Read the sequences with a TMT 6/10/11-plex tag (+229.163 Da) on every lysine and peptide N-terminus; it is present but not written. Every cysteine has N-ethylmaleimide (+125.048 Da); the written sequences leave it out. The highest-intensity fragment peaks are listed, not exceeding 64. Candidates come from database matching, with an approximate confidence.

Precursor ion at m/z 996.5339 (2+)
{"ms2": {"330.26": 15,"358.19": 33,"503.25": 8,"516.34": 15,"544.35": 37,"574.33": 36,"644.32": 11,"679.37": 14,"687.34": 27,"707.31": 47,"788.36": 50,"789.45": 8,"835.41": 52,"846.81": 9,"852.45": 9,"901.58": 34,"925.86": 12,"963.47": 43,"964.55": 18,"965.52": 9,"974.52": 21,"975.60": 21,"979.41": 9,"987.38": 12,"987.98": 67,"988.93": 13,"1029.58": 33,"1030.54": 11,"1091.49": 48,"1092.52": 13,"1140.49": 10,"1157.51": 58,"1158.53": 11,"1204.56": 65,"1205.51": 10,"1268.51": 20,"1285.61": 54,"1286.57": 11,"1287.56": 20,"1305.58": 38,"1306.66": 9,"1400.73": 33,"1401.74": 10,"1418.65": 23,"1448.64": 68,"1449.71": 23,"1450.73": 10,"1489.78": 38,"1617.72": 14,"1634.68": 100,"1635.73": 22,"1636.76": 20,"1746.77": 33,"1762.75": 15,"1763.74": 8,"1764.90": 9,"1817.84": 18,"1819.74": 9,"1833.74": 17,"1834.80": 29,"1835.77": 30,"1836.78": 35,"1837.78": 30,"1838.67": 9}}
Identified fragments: y4 (503.25), y5 (574.33), y6 (687.34), y7 (788.36), y8 (901.58), y9 (1029.58), y10 (1157.51), y11 (1285.61), y12 (1448.64), y13 (1634.68), b1 (358.19), b2 (544.35), b3 (707.31), b4 (835.41), b5 (963.47), b6 (1091.49), b7 (1204.56), b8 (1305.58), b9 (1418.65), b10 (1489.78), b12 (1746.77), b13 (1817.84), y10-NH3 (1140.49), y11-NH3 (1268.51), b8-H2O (1287.56), b9-H2O (1400.73), a1 (330.26), a2 (516.34), a3 (679.37), b11 or y13-NH3 (1617.72), p-H2O++ (987.38), y7 isotope (789.45), b5 isotope (964.55), y9 isotope (1030.54), b6 isotope (1092.52), y10 isotope (1158.53), b7 isotope (1205.51), y11 isotope (1286.57), b8 isotope (1306.66), b9-H2O isotope (1401.74), y12 isotope (1449.71), y13 isotope (1635.73)
Top hit: QWYQQQLTLAQEAR (99%)
Mods: only the fixed ones
Intensity explained: 76%
Bonds covered: 12 of 13
Protein match: Golgin subfamily A member 3 (Golga3, P55937)
Position in protein: 572-585
Observed mass: 1991.053 Da
Order not shown by the fragments: Q11-E12

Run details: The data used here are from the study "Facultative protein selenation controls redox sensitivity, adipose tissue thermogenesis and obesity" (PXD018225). Organism of origin: Mus musculus. Proteins were subjected to digestion with trypsin. The fragmentation method was CID, and the measurements were made on LTQ Orbitrap Velos. Expect fragment mass errors of up to 0.5 m/z.